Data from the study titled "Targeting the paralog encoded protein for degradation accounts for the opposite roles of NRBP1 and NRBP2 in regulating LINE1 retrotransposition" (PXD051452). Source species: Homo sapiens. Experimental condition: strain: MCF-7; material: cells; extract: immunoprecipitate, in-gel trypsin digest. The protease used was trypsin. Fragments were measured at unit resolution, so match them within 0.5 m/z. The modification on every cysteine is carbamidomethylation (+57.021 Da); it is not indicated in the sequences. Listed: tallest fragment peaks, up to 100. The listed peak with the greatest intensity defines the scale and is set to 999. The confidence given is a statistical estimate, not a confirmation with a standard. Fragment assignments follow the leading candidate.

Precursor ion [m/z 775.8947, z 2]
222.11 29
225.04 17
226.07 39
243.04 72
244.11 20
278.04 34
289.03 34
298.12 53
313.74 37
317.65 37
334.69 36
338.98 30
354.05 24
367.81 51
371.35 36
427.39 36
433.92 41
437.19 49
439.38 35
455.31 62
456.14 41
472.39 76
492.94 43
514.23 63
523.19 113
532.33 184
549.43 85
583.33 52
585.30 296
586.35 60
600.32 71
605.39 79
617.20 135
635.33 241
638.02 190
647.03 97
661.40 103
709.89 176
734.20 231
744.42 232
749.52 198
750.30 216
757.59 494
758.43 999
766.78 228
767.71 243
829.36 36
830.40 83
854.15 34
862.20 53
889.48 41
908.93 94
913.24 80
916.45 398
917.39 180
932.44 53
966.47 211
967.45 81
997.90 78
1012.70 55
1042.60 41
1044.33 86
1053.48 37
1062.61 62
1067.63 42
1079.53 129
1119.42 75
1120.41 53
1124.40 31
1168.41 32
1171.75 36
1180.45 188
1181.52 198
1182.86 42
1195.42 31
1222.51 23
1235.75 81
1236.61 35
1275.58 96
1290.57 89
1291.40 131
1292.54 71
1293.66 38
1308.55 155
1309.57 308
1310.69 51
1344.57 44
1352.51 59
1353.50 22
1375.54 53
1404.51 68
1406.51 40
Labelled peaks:
585.30,y5
829.36,y7
916.45,y8
1079.53,y9
1180.45,y10
1308.55,y11
243.04,b2
635.33,b5
966.47,b8
532.33,b9(2+)
1404.51,b12
1290.57,y11-H2O
709.89,y12-H2O(2+)
225.04,b2-H2O
226.07,b2-NH3
354.05,b3-NH3
455.31,b4-NH3
617.20,b5-H2O
766.78,precursor-H2O(2+)
586.35,y5 isotope
917.39,y8 isotope
967.45,b8 isotope
Candidate sequences:
#1 NKQTYSTE[+14.0157]PNNLK: fairly high
Precursor error: +0.8 ppm; Explained intensity: 32%; Bonds covered: 8 of 12; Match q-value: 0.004; Protein: Large ribosomal subunit protein eL28 (RPL28, P46779); Residues: 21-33; Measured neutral mass: 1549.775 Da